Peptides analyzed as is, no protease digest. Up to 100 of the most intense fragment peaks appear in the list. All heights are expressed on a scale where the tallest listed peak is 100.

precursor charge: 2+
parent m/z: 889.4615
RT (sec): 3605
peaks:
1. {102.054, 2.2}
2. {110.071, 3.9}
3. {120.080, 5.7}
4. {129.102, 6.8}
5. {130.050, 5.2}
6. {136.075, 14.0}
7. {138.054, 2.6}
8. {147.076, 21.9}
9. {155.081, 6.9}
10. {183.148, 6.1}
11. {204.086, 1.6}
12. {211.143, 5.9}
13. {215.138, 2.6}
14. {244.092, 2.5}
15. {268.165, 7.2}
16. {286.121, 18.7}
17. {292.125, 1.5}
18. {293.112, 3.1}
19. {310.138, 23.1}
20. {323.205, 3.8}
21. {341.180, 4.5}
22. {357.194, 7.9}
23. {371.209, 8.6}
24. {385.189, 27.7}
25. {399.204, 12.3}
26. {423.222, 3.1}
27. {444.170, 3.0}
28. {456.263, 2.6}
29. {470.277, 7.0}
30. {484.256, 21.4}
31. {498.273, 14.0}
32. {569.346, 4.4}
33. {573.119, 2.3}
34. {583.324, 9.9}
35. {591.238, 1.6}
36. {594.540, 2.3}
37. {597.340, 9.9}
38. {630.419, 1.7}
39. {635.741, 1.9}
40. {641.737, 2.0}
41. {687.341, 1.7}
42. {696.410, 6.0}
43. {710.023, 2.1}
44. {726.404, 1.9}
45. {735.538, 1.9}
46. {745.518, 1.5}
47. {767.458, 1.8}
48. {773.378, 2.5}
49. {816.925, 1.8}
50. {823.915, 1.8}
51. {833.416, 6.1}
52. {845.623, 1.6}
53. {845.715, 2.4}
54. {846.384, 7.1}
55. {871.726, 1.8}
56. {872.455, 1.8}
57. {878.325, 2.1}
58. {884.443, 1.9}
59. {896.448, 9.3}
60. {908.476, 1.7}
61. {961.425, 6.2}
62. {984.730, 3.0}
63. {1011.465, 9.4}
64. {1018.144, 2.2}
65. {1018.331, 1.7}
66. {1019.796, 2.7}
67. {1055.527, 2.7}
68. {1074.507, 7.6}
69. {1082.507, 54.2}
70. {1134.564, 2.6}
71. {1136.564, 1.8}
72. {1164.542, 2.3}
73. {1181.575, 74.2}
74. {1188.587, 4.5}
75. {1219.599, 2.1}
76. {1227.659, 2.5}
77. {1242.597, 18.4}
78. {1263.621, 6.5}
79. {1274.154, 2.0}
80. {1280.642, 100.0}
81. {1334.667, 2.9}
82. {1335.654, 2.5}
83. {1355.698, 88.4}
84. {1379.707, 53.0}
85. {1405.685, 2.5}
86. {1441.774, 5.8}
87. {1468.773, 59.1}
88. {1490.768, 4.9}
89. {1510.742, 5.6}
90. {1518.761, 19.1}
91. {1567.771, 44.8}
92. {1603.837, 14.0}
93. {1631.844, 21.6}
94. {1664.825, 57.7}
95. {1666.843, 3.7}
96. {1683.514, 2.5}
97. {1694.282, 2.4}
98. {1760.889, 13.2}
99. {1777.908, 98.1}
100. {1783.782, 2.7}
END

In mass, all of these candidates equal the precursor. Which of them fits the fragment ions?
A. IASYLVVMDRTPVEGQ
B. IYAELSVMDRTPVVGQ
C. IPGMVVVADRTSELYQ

C - IPGMVVVADRTSELYQ. b and y ion matches: 3 for A, 4 for B and 21 for C.

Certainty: high, 99%
Fragment annotation: 147.076 (y1), 310.138 (y2), 423.222 (y3), 896.448 (y7), 1011.465 (y8), 1082.507 (y9), 1181.575 (y10), 1280.642 (y11), 1379.707 (y12), 1510.742 (y13), 1567.771 (y14), 1664.825 (y15), 211.143 (b2), 268.165 (b3), 399.204 (b4), 498.273 (b5), 597.340 (b6), 696.410 (b7), 1355.698 (b13), 1468.773 (b14), 1631.844 (b15), 130.050 (y1-NH3), 293.112 (y2-NH3), 1164.542 (y10-NH3), 1263.621 (y11-NH3), 823.915 (y15-H2O++), 183.148 (a2), 371.209 (a4), 470.277 (a5), 569.346 (a6), 1603.837 (a15), 1777.908 (precursor), 155.081 (PG internal), 286.121 (PGM internal), 385.189 (PGMV internal), 484.256 (PGMVV internal), 583.324 (PGMVVV internal), 102.054 (imm. E), 136.075 (imm. Y)